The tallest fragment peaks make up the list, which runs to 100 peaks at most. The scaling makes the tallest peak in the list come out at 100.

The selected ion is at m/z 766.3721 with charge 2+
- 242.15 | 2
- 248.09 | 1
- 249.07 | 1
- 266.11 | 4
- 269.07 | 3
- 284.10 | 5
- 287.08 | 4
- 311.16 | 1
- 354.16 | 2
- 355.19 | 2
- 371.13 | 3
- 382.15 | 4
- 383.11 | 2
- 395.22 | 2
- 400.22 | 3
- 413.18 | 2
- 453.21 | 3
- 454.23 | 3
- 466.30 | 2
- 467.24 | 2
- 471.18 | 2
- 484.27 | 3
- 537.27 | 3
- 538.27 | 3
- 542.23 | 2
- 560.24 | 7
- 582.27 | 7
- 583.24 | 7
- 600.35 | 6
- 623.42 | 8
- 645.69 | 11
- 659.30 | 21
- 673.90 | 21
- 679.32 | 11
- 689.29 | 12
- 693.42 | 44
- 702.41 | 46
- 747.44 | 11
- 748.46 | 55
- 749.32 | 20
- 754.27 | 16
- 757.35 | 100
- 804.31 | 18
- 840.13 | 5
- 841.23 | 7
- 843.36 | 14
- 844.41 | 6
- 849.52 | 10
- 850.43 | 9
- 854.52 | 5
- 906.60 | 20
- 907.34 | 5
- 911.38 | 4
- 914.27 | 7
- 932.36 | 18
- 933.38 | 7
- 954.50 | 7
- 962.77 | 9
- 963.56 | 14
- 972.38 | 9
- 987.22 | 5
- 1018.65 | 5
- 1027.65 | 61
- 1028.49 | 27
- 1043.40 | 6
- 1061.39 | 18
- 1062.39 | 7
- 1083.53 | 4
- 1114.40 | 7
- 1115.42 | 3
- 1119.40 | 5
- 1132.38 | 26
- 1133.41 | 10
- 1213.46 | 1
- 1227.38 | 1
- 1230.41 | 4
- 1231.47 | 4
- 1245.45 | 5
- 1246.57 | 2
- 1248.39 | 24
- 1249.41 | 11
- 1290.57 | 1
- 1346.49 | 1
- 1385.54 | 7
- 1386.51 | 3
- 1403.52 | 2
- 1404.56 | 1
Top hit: ANTLAEKDEFEHK
Confidence: high
Formula: C66H102N18O24; Intensity explained: 52%; Bond coverage: 11 of 12; Protein's organism: Homo sapiens
Ion assignments: 284.10 [y(2)]; 413.18 [y(3)]; 560.24 [y(4)]; 689.29 [y(5)]; 804.31 [y(6)]; 932.36 [y(7)]; 1061.39 [y(8)]; 1132.38 [y(9)]; 1245.45 [y(10)]; 623.42 [y(10)^2]; 673.90 [y(11)^2]; 287.08 [b(3)]; 400.22 [b(4)]; 471.18 [b(5)]; 600.35 [b(6)]; 843.36 [b(8)]; 972.38 [b(9)]; 1119.40 [b(10)]; 1248.39 [b(11)]; 1385.54 [b(12)]; 693.42 [b(12)^2]; 266.11 [y(2)-H2O]; 395.22 [y(3)-H2O]; 542.23 [y(4)-H2O]; 914.27 [y(7)-H2O]; 1043.40 [y(8)-H2O]; 1114.40 [y(9)-H2O]; 269.07 [b(3)-H2O]; 382.15 [b(4)-H2O]; 453.21 [b(5)-H2O]; 582.27 [b(6)-H2O]; 954.50 [b(9)-H2O]; 1230.41 [b(11)-H2O]; 757.35 [p-H2O^2]; 844.41 [b(8)+i]; 933.38 [y(7)+i]; 1062.39 [y(8)+i]; 1133.41 [y(9)+i]; 1246.57 [y(10)+i]; 1249.41 [b(11)+i]; 1386.51 [b(12)+i]

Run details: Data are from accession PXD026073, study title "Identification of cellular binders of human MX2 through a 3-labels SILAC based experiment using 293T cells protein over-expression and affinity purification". The sample derives from Homo sapiens. Recorded for this sample: strain: 293T; material: cell lysate; extract: streptavidin affinity purification. Digestion of the proteins employed trypsin. Instrument for these spectra: LTQ Orbitrap Velos. Expect fragment mass errors of up to 0.5 m/z.